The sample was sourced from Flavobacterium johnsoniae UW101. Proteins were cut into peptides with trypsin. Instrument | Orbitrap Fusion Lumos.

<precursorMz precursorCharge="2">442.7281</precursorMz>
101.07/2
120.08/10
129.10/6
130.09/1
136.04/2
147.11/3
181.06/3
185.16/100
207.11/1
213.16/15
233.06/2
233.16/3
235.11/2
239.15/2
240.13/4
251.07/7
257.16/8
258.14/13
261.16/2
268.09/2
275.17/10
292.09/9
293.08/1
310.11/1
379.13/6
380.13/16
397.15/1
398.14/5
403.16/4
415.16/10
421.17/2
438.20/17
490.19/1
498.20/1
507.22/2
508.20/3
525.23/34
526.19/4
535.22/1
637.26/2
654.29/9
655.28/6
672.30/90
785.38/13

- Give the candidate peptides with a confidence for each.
  VIFSM(diox)QK
Estimated confidence: fairly confident

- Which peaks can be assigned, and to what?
  147.11 -> y1; 275.17 -> y2; 438.20 -> y3; 525.23 -> y4; 672.30 -> y5; 785.38 -> y6; 213.16 -> b2; 129.10 -> y1-H2O; 130.09 -> y1-NH3; 257.16 -> y2-H2O; 258.14 -> y2-NH3; 421.17 -> y3-NH3; 507.22 -> y4-H2O; 508.20 -> y4-NH3; 654.29 -> y5-H2O; 655.28 -> y5-NH3; 185.16 -> a2; 207.11 -> internal FS-CO; 233.06 -> internal SM(diox)-H2O; 233.16 -> internal IF-CO; 235.11 -> internal FS; 251.07 -> internal SM(diox); 261.16 -> internal IF; 292.09 -> internal M(diox)Q; 379.13 -> internal SM(diox)Q; 380.13 -> internal FSM(diox)-H2O; 398.14 -> internal FSM(diox); 526.19 -> internal FSM(diox)Q; 101.07 -> imm Q; 120.08 -> imm F

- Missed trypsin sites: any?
  Missed sites: 0.